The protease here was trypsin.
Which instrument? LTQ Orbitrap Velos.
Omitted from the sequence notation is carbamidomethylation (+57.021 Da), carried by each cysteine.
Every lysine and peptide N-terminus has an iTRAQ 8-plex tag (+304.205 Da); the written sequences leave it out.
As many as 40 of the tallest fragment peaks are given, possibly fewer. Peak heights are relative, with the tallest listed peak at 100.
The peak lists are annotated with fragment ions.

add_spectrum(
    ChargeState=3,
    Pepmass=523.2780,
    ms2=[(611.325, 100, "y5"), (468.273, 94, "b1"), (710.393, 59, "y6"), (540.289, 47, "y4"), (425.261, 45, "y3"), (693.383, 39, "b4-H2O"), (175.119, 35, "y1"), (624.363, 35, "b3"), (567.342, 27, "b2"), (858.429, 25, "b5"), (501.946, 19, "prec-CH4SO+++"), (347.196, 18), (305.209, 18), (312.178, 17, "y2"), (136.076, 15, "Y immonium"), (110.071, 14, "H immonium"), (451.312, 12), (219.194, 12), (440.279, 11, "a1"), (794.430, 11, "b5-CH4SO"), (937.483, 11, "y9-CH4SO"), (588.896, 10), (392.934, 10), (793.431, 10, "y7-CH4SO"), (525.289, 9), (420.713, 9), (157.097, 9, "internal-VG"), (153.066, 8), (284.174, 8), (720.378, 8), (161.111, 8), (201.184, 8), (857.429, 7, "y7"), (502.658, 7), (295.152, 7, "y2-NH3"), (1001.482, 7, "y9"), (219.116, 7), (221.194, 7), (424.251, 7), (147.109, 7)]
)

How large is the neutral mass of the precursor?
1566.812 Da; that is (m/z − 1.00728) times 3.

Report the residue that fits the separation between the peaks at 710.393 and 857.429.
The residue mass of methionine (M) with oxidation is 147.035, which matches the gap of 147.036.

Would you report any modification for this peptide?
Yes, as follows: oxidation on M5.

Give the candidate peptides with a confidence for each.
YVGSM(ox)VADIHR (99%)

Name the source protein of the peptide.
Fructose-1,6-bisphosphatase, cytosolic (FBP, B7GAR0), residues 239 to 249.

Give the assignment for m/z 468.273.
At m/z 468.273 the ion is b1, which denotes the first residue (Y), charge 1+.

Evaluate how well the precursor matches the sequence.
The m/z should be 523.2783 in theory, so the error is -0.6 ppm.